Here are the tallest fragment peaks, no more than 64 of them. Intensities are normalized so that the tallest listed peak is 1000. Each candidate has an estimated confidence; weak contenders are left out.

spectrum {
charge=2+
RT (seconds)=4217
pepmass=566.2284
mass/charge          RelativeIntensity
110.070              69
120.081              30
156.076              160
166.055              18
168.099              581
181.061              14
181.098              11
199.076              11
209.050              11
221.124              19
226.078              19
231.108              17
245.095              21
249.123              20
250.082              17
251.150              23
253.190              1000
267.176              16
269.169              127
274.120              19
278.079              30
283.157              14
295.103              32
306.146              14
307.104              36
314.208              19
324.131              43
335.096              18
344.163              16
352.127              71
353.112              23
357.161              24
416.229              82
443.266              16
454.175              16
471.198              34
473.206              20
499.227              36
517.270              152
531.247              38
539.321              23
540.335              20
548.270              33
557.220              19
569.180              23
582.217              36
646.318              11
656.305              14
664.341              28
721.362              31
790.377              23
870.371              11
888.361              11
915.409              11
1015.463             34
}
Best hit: ENS[Phospho]GFTFLH
Certainty: 99%
PTMs: phosphorylation on S3
Formula: C48H67N12O18P
Monoisotopic mass: 1130.4434 Da
Mass error: -1.0 ppm
Cleavages seen: 6 of 8
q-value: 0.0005
Measured neutral mass: 1130.442 Da
Residues whose order the peaks leave open: E1-N2, F7-L8
Fragment matches: 110.070 -> immonium H; 120.081 -> immonium F; 156.076 -> y1; 226.078 -> b2-18; 251.150 -> y2-18; 416.229 -> y3; 517.270 -> y4; 557.220 -> prec-18(2+); 664.341 -> y5; 721.362 -> y6; 790.377 -> y7-98; 888.361 -> y7

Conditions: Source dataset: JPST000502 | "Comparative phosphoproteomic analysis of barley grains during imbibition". Sample conditions: organism: Hordeum vulgare; strain: Golden Promise; material: embryo; extract: phosphopeptide enrichment (HAMMOC, titania). Protease: trypsin. What were the spectra measured on? TripleTOF 5600.